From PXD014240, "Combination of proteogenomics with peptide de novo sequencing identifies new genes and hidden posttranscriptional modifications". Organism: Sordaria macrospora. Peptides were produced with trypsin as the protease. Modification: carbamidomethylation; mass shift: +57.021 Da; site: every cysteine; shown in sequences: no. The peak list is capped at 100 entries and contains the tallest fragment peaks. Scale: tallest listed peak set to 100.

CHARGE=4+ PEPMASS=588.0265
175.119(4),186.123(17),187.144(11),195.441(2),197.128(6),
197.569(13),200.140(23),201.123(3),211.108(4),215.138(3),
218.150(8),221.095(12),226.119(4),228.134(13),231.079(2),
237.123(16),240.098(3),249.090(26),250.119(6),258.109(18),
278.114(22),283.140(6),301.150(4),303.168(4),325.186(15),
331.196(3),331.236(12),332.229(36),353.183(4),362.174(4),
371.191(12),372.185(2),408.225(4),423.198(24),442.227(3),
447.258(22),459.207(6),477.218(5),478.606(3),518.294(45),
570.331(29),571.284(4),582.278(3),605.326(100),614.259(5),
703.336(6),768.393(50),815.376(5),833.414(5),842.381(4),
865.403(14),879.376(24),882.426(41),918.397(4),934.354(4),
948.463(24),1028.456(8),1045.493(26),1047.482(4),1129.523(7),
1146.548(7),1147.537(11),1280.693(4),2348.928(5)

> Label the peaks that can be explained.
int(GK) 186.123
int(TL-CO) 187.144
int(TL-H2O) 197.128
int(NL-CO) 200.140
int(TL) 215.138
a2 221.095
int(NL) 228.134
b2-H2O 231.079
b2 249.090
int(YN-CO) 250.119
int(YN) 278.114
int(DGK) 301.150
y6²⁺ 303.168
int(PNL) 325.186
y3 332.229
b3 362.174
int(ADGK) 372.185
y4 447.258
y5 518.294
y15³⁺ 582.278
y6 605.326
y7 768.393
b7-CH4SO 815.376
y8-NH3 865.403
b7 879.376
y8 882.426
y9-NH3 1028.456
y9 1045.493
y10-NH3 1129.523
y10 1146.548

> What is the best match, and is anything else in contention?
M(ox)TLDKCNPNLTYNYSADGKK - confident, 99%